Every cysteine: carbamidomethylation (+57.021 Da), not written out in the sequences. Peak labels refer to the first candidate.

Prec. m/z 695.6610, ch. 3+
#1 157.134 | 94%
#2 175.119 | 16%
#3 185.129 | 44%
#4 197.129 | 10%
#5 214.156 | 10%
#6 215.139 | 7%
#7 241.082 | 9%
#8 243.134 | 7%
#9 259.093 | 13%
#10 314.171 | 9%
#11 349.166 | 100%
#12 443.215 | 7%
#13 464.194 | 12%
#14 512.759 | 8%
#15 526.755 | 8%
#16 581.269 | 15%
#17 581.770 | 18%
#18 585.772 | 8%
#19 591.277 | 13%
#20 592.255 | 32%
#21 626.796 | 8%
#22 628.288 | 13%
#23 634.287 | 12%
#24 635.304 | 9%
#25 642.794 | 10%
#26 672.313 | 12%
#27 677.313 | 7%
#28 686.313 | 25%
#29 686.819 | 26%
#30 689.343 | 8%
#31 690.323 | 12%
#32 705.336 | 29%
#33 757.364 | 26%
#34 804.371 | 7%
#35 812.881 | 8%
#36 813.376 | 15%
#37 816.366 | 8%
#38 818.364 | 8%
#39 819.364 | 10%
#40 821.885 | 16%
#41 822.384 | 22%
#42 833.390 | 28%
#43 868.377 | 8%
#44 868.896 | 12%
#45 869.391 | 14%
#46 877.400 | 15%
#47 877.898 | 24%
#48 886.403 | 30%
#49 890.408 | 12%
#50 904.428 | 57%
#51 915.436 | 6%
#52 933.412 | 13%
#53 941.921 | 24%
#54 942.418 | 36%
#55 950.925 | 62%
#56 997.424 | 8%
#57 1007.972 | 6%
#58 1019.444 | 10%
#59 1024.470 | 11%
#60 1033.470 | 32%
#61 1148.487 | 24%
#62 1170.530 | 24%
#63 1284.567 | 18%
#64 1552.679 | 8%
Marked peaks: nothing assigned
Peptide call: unidentified
Precursor neutral mass: 2083.961 Da

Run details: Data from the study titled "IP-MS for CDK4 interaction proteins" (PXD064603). The biological material was derived from Homo sapiens. Flag immunoprecipitation-mass spectrometry was used to find proteins that interact with CDK4, seeking deubiquitinases that control CDK4 stability. HEK-293T cells were transfected with Flag-tagged CDK4 or an empty Flag vector and the anti-Flag pull-downs were compared. Sample conditions: strain: HEK-293T; material: cells; genotype: Flag empty vector; treatment: anti-Flag immunoprecipitation; time: 48 h after transfection; extract: Flag M2-agarose pull-down, SDS-PAGE. Protease: trypsin. Mass spectrometer Orbitrap Fusion Lumos, fragmentation HCD.